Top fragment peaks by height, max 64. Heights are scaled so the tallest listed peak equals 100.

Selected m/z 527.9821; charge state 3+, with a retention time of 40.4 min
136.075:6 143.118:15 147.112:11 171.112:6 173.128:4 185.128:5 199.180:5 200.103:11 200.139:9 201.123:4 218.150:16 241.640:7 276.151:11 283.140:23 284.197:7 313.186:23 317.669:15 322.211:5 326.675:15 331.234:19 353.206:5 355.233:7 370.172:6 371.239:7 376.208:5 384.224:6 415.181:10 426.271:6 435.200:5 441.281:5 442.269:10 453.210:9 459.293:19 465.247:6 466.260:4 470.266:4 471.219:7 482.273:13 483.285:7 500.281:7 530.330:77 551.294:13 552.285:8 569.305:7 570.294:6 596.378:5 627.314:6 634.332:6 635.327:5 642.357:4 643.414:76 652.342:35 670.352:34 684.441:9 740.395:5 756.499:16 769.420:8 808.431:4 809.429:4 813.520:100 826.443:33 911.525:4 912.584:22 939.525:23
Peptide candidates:
* KAPGQSTVGLLAQLAK (near certain, 99%)
Mods: none; Elemental formula: C70H124N20O21; Calculated mass: 1580.9250 Da; Error: -0.3 ppm; Bonds covered: 12 of 15; From protein: Mitochondrial phosphate carrier protein (MIR1, P23641); Taxon: Saccharomyces cerevisiae; Observed mass: 1580.924 Da
Peak annotations:
int GL-CO 143.118
y1 147.112
int GL 171.112
int LA 185.128
int AQ 200.103
b2 200.139
y2-NH3 201.123
y2 218.150
b5++ 241.640
b6-H2O++ 276.151
int PGQ 283.140
int GLL 284.197
int LAQ 313.186
y6++ 322.211
b7-H2O++ 326.675
y3 331.234
int GLLA 355.233
int PGQS 370.172
b8-H2O++ 376.208
int AQLA 384.224
int LLAQ 426.271
y4-H2O 441.281
y4-NH3 442.269
y4 459.293
b5-NH3 465.247
b10++ 470.266
int PGQST 471.219
b5 482.273
y5 530.330
b6-H2O 551.294
b6 569.305
a7 642.357
y6 643.414
b7-H2O 652.342
b7 670.352
y7 756.499
b8 769.420
b9-H2O 808.431
b9-H2O 13C 809.429
y8 813.520
b9 826.443
a10 911.525
y9 912.584
b10 939.525

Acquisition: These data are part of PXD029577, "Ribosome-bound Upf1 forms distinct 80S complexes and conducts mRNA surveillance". Sample: Saccharomyces cerevisiae. Digestion of the proteins employed trypsin.